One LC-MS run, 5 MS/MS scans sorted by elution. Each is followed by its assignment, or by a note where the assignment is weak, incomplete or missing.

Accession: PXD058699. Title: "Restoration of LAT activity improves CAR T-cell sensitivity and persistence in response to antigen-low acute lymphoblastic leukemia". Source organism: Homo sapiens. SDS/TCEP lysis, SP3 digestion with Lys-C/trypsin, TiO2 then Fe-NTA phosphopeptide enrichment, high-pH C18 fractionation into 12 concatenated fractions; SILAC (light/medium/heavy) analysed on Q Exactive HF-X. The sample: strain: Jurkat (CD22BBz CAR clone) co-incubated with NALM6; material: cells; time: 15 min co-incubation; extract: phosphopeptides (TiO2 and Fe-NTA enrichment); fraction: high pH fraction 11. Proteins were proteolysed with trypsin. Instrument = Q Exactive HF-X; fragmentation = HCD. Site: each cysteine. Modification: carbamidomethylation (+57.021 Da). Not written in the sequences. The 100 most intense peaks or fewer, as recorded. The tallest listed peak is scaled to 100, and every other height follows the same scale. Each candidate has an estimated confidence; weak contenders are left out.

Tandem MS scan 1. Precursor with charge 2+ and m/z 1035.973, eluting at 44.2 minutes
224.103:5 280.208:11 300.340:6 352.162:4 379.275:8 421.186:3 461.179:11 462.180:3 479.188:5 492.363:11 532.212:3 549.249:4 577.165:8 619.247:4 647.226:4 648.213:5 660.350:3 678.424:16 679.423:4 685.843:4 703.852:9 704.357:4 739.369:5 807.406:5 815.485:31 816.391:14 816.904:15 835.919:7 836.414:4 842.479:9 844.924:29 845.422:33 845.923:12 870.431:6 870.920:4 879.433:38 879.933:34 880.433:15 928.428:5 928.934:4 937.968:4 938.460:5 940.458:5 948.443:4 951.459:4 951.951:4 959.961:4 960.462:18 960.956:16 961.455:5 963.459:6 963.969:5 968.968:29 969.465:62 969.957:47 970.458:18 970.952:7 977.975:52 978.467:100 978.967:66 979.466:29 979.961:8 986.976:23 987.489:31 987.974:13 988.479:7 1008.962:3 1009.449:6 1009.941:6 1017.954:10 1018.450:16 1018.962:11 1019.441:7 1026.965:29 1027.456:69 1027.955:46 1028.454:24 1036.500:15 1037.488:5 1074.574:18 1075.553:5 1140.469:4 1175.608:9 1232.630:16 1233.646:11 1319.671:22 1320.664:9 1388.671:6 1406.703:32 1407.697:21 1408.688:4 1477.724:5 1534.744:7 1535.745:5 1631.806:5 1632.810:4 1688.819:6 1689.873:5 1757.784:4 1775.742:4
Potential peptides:
1) QSS[Phospho]GPGASSGTSGDHGELVVR[Label:13C(6)] (fairly high, 90%)
Modified residues: phosphorylation on S3 and a heavy SILAC label on R21
Protein's organism: Homo sapiens
Peak identities: 280.208 y2 | 379.275 y3 | 492.363 y4 | 577.165 b6-NH3 | 647.226 b7-H2O | 648.213 b7-NH3 | 678.424 y6 | 679.423 y6+i | 703.852 y14^2 | 704.357 y14^2+i | 739.369 y15^2 | 807.406 y17-H2O^2 | 815.485 y7 | 816.391 y17^2 | 835.919 y18-H2O^2 | 836.414 y18-H2O^2+i | 844.924 y18^2 | 845.422 y18^2+i | 845.923 y18^2+2i | 879.433 y19-H3PO4^2 | 879.933 y19-H3PO4^2+i | 880.433 y19-H3PO4^2+2i | 928.428 y19^2 | 928.934 y19^2+i | 986.976 parent-H3PO4^2 | 1026.965 parent-H2O^2 | 1027.456 parent-NH3^2 | 1027.955 parent-NH3^2+i | 1028.454 parent-NH3^2+2i | 1074.574 y10 | 1175.608 y11 | 1232.630 y12 | 1319.671 y13 | 1320.664 y13+i | 1388.671 y14-H2O | 1406.703 y14 | 1407.697 y14+i | 1477.724 y15 | 1534.744 y16 | 1535.745 y16+i | 1631.806 y17 | 1632.810 y17+i | 1688.819 y18

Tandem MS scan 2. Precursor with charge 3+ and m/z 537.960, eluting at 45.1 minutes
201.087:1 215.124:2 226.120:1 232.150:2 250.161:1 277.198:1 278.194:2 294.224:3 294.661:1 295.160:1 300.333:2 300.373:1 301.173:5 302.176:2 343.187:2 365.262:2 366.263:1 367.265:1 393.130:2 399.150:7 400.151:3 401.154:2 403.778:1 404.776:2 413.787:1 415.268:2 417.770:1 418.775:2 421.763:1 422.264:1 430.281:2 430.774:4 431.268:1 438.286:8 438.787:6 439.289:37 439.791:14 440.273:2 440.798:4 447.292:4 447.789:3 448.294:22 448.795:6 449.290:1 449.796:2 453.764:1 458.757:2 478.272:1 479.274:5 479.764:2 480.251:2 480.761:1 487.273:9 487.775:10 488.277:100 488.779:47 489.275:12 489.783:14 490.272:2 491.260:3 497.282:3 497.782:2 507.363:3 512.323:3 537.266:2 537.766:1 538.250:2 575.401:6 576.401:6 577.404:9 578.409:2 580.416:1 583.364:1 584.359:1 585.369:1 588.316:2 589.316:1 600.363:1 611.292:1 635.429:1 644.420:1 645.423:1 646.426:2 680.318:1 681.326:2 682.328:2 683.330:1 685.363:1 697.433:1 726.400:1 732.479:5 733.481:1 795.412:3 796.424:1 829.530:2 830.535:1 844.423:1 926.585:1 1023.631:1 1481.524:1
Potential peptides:
1) VS[Phospho]PPQPPPPQPPR[Label:13C(6)]K[Label:2H(4)] (fairly high, 85%)
Modified residues: phosphorylation on S2, a heavy SILAC label on R13 and a SILAC label on K14
Protein's organism: Homo sapiens
Peak identities: 415.268 y7^2 | 491.260 b5-H3PO4 | 507.363 y4 | 512.323 y9^2 | 588.316 b6-H3PO4 | 589.316 b6-H3PO4+i | 635.429 y5 | 685.363 b7-H3PO4 | 732.479 y6 | 733.481 y6+i | 829.530 y7 | 830.535 y7+i | 926.585 y8 | 1023.631 y9

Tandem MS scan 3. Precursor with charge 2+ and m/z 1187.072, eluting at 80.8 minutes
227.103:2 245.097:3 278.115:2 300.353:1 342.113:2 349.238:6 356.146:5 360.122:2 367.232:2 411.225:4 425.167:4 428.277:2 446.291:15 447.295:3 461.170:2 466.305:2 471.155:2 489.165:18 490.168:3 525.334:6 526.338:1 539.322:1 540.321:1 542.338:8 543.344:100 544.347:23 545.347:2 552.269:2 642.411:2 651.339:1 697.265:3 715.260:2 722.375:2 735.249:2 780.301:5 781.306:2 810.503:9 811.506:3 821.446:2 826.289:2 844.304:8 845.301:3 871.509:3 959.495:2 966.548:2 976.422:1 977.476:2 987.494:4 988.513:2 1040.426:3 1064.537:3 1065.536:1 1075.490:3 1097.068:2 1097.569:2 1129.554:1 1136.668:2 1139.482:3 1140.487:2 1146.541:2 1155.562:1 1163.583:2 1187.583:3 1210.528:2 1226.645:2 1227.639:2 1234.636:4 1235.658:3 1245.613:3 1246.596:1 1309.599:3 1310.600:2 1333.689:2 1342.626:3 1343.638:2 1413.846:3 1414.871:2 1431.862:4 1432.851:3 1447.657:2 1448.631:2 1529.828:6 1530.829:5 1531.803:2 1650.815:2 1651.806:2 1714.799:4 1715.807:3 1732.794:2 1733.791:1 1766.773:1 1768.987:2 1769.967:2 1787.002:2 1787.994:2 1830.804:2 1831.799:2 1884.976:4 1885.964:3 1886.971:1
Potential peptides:
1) M[Oxidation]PDEPEEPVVAVSS[Phospho]PAVPPPTK[Label:2H(4)] (fairly high, 90%)
2) M[Oxidation]PDEPEEPVVAVS[Phospho]SPAVPPPTK[Label:2H(4)] (very low, 5%)
Modified residues: oxidation on M1, phosphorylation on S14 and a SILAC label on K22
Protein's organism: Homo sapiens
Peak identities (top candidate): 227.103 internal EP | 245.097 b2 | 342.113 b3-H2O | 349.238 y3 | 356.146 internal EPE | 360.122 b3 | 367.232 internal PVVA | 425.167 b4-CH4SO | 428.277 y4-H2O | 446.291 y4 | 447.295 y4+i | 461.170 a4 | 466.305 internal PVVAV | 471.155 b4-H2O | 489.165 b4 | 490.168 b4+i | 525.334 y5-H2O | 526.338 y5-H2O+i | 543.344 y5 | 544.347 y5+i | 545.347 y5+2i | 552.269 internal PEEPV | 642.411 y6 | 651.339 internal PEEPVV | 697.265 internal PDEPEE | 715.260 b6 | 780.301 b7-CH4SO | 781.306 b7-CH4SO+i | 810.503 y8 | 811.506 y8+i | 826.289 b7-H2O | 844.304 b7 | 845.301 b7+i | 959.495 y9-H2O | 966.548 y10-H3PO4 | 976.422 b9-CH4SO | 1040.426 b9 | 1064.537 y10 | 1065.536 y10+i | 1075.490 b10-CH4SO | 1136.668 y12-H3PO4 | 1139.482 b10 | 1140.487 b10+i | 1210.528 b11 | 1234.636 y12 | 1309.599 b12 | 1310.600 b12+i | 1431.862 y15-H3PO4 | 1529.828 y15 | 1530.829 y15+i | 1732.794 b17-H3PO4 | 1733.791 b17-H3PO4+i | 1787.002 y18-H3PO4 | 1787.994 y18-H3PO4+i | 1830.804 b17 | 1831.799 b17+i | 1884.976 y18 | 1885.964 y18+i | 1886.971 y18+2i

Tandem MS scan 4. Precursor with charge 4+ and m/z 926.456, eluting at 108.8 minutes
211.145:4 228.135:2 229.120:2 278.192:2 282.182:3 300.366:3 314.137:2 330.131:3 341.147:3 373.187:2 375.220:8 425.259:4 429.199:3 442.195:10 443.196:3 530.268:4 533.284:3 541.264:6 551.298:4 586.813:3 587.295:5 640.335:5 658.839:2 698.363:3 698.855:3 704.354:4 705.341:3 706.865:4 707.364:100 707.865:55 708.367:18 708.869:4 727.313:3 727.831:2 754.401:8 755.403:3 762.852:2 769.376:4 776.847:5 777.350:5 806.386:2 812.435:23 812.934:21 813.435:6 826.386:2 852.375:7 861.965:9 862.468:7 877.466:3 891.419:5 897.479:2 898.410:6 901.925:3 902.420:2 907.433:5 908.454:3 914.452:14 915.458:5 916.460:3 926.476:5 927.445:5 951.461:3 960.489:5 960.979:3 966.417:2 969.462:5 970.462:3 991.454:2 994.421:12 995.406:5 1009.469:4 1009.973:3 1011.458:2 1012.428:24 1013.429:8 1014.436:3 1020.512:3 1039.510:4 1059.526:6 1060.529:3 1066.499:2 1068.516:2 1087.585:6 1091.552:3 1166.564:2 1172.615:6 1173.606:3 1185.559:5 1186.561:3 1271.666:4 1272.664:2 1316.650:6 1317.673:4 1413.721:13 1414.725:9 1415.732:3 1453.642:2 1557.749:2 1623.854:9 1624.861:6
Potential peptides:
1) ER[Label:13C(6)]PES[Phospho]PMVPSEQVVEEAVPLPPQALTTSQDGHR[Label:13C(6)] (high, 99%)
Modified residues: a heavy SILAC label on R2, phosphorylation on S5 and a heavy SILAC label on R33
Protein's organism: Homo sapiens
Peak identities: 211.145 internal PL | 228.135 internal QV | 229.120 internal VE | 314.137 internal PSE | 330.131 internal EEA | 375.220 y3 | 429.199 internal VEEA | 442.195 internal PSEQ | 443.196 internal PSEQ+i | 541.264 internal PSEQV | 587.295 b5-H3PO4 | 640.335 internal PSEQVV | 658.839 y12^2 | 698.363 y13-H2O^2 | 698.855 y13-NH3^2 | 705.341 y6 | 707.364 y13^2 | 707.865 y13^2+i | 708.367 y13^2+2i | 708.869 y13^2+3i | 727.313 b12^2 | 776.847 b13^2 | 777.350 b13^2+i | 806.386 y7 | 812.435 y15^2 | 812.934 y15^2+i | 813.435 y15^2+2i | 826.386 b14^2 | 861.965 y16^2 | 862.468 y16^2+i | 897.479 y17^2 | 907.433 y8 | 914.452 b8-H3PO4 | 915.458 b8-H3PO4+i | 916.460 b8-H3PO4+2i | 994.421 b8-H2O | 995.406 b8-NH3 | 1012.428 b8 | 1013.429 b8+i | 1014.436 b8+2i | 1020.512 y9 | 1091.552 y10 | 1185.559 b21-NH3^2 | 1316.650 y12 | 1413.721 y13 | 1414.725 y13+i | 1415.732 y13+2i | 1623.854 y15 | 1624.861 y15+i

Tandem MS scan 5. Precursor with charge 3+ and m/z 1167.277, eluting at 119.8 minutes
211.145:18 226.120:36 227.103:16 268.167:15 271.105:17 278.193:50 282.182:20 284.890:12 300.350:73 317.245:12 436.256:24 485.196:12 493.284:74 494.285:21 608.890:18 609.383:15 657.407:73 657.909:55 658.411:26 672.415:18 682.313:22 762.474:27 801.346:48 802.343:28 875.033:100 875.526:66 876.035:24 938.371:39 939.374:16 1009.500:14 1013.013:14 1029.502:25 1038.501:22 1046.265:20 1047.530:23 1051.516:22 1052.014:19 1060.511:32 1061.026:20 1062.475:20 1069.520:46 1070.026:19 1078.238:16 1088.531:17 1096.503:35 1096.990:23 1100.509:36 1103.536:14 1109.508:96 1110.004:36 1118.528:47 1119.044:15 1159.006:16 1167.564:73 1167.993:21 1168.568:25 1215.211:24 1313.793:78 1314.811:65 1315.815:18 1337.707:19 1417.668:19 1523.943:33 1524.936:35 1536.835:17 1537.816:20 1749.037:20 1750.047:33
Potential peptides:
1) GIPLAT[Phospho]GDTS[Phospho]PEPELLPGAPLPPPK[Label:2H(4)]EVINGNIK[Label:2H(4)] (very low, 30%)
2) GIPLATGDT[Phospho]S[Phospho]PEPELLPGAPLPPPK[Label:2H(4)]EVINGNIK[Label:2H(4)] (very low, 25%)
Peak identities (top candidate): 226.120 internal PGA | 268.167 b3 | 282.182 internal PLA | 436.256 internal PGAPL | 608.890 y11^2 | 657.407 y12^2 | 657.909 y12^2+i | 658.411 y12^2+2i | 762.474 y14^2 | 875.033 y17^2 | 1313.793 y12 | 1523.943 y14 | 1524.936 y14+i | 1749.037 y17 | 1750.047 y17+i